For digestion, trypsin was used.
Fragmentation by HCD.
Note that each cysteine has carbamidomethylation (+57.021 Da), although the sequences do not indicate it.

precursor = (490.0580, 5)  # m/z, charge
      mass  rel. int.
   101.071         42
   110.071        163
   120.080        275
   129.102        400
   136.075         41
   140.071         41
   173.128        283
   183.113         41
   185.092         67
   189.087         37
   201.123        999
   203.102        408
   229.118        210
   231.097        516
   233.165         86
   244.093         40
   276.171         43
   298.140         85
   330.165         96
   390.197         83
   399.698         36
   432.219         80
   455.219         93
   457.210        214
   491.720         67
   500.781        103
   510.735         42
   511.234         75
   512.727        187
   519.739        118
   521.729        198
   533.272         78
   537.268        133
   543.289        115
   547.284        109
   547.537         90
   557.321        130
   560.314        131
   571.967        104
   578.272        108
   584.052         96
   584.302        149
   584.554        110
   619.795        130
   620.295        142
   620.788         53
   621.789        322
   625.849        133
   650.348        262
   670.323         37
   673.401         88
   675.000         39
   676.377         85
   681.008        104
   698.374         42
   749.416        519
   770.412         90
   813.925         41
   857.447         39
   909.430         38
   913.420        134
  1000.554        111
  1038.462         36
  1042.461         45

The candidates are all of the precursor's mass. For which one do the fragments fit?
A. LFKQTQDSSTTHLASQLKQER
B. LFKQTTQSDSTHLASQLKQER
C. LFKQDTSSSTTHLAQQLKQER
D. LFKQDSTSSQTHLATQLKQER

C

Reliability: 0.99
Fragment assignments: y3 (432.22), y4 (560.31), y5 (673.40), y8 (1000.55), y8^2+ (500.78), y9^2+ (557.32), y10^2+ (625.85), y11^2+ (676.38), y13^2+ (770.41), y14^2+ (813.93), y15^2+ (857.45), y15^3+ (571.97), y4-NH3 (543.29), a2 (233.17), imm. Q (101.07), imm. H (110.07), imm. F (120.08)